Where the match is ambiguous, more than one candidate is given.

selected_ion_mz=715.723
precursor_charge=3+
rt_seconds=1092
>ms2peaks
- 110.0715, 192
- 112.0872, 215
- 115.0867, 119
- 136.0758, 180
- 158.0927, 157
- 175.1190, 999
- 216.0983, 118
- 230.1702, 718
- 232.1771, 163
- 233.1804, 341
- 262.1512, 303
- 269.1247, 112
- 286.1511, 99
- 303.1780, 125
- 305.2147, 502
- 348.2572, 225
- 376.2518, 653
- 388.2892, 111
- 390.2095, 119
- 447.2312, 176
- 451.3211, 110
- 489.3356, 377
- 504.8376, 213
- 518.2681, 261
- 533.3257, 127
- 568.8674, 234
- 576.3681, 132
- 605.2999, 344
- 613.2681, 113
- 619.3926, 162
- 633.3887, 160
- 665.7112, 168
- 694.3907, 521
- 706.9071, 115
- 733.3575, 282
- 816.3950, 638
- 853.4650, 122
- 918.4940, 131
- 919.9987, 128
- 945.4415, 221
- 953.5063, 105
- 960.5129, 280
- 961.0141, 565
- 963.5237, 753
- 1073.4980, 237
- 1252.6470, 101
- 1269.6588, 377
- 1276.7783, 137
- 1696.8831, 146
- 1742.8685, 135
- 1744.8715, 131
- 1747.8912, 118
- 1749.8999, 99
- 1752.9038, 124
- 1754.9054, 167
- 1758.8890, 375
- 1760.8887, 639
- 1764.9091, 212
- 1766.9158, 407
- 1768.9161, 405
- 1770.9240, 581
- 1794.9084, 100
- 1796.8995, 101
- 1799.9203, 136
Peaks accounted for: 175.1190 = y1 +R; 303.1780 = y2 +Q; 390.2095 = y3 +S; 447.2312 = y4 +G; 518.2681 = y5 +A; 605.2999 = y6 +S; 733.3575 = y7 +Q; 376.2518 = b1 +(+304.21)-A; 489.3356 = b2 +L; 576.3681 = b3 +S; 504.8376 = b4^2 +K(+304.21); 568.8674 = b5^2 +Q; 633.3887 = b6^2 +E; 706.9071 = b7^2 +M(+15.99); 158.0927 = y1-17; 286.1511 = y2-17; 816.3950 = y8-64; 945.4415 = y9-64; 1073.4980 = y10-64; 348.2572 = a1; 694.3907 = precursor-64^3; 216.0983 = internal SAG; 112.0872 = imm R-17; 305.2147 = whole tag
Peptide call: (+304.21)-ALSK(+304.21)QEM(+15.99)QSAGSQR
How sure: 0.99
Calculated monoisotopic mass: 2144.1505 Da
Intensity explained: 43%
Backbone bonds with an ion: 13 of 13
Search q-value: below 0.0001
Observed mass: 2144.147 Da
Residues whose order the peaks leave open: none

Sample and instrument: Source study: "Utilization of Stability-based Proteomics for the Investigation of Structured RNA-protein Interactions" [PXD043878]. Taxonomy: Homo sapiens. Experimental condition: strain: LNCaP; material: nuclear lysate. The digestion used trypsin. Instrument: Orbitrap Exploris 480, HCD.